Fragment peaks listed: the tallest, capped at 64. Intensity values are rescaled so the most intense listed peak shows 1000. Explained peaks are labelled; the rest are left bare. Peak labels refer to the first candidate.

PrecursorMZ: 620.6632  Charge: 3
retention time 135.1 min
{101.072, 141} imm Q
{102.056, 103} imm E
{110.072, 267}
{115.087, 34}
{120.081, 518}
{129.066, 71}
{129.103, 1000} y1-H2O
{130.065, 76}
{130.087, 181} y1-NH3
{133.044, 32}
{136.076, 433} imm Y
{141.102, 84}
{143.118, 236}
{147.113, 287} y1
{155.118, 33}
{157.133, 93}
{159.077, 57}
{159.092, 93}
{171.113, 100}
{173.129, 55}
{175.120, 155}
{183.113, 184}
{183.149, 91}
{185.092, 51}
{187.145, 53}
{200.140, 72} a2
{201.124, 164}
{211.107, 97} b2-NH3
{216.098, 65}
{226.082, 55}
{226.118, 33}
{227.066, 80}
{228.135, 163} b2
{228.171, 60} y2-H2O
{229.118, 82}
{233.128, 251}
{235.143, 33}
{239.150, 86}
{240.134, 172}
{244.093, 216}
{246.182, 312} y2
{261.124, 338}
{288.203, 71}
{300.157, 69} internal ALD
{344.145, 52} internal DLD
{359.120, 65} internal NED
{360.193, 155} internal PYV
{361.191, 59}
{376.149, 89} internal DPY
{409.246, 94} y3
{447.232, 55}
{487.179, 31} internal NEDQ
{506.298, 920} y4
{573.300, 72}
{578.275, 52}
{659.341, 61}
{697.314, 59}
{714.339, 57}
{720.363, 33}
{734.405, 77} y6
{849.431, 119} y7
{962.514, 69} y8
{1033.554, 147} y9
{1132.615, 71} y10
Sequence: INEDQKVALDLDPYVK [0.99]
Mods: none
Formula: C83H134N20O28
Precursor error: +0.1 ppm
Bonds covered: 10 of 15
Source protein: SNARE-associated protein Snapin (SNAPIN, O95295)
Neutral mass: 1858.968 Da
Residues the ladder does not order: I1-N2, E3-K6, L11-D12

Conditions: This one is from Homo sapiens. Sample conditions: material: peripheral blood mononuclear cells; treatment: inflammatory stimulation; extract: cytoplasmic protein fraction; method: Q Exactive, shotgun LC-MS/MS. The peptides come from proteins digested with trypsin. Acquired with HCD fragmentation.